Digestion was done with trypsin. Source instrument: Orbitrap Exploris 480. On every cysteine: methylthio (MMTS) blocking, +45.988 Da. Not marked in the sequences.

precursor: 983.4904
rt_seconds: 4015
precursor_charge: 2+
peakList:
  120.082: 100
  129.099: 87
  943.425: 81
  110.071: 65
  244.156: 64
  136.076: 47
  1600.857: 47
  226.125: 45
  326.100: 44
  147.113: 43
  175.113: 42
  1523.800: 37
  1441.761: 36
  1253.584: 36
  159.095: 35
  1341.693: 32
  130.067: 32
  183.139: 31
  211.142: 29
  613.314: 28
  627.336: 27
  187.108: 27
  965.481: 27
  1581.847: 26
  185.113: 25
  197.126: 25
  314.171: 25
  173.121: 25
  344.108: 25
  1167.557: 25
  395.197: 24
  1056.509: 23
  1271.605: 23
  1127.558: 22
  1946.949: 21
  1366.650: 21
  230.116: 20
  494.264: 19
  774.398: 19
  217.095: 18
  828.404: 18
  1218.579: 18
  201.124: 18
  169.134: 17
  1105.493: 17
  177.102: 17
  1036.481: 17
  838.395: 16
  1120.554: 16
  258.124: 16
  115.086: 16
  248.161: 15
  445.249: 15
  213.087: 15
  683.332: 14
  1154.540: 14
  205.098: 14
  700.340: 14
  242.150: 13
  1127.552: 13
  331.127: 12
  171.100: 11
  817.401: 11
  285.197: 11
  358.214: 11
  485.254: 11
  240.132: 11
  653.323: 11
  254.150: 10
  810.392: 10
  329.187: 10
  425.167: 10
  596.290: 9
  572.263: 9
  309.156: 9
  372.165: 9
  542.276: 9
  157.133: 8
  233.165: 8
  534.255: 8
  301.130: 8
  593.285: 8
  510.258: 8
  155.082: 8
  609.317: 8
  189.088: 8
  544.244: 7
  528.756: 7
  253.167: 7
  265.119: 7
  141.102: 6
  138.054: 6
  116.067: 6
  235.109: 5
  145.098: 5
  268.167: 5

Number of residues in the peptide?
It contains 19 residues.

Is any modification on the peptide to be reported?
Nope.

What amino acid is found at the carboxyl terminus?
Glutamate [E].

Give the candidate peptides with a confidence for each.
HYALGASQDLAGSLFLSSE (confident, 99%)

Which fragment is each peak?
Imm-H: 110.071
Imm-F: 120.082
Imm-Y: 136.076
ALG internal: 242.150
b2: 301.130
SQD internal: 331.127
b3: 372.165
b4: 485.254
b10++: 528.756
b5: 542.276
b6: 613.314
b7: 700.340
b8-H2O: 810.392
b8: 828.404
b9: 943.425
b10: 1056.509
y11-H2O: 1120.554
b11: 1127.552
b12-NH3: 1167.557
b13-H2O: 1253.584
b13: 1271.605
b14-H2O: 1366.650

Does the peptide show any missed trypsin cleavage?
There are none.

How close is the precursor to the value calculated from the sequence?
Using the theoretical m/z of 983.4813, one obtains an error of +9.3 ppm.

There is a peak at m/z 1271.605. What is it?
m/z 1271.605, ion b13, the first 13 residues (HYALGASQDLAGS), charge 1+.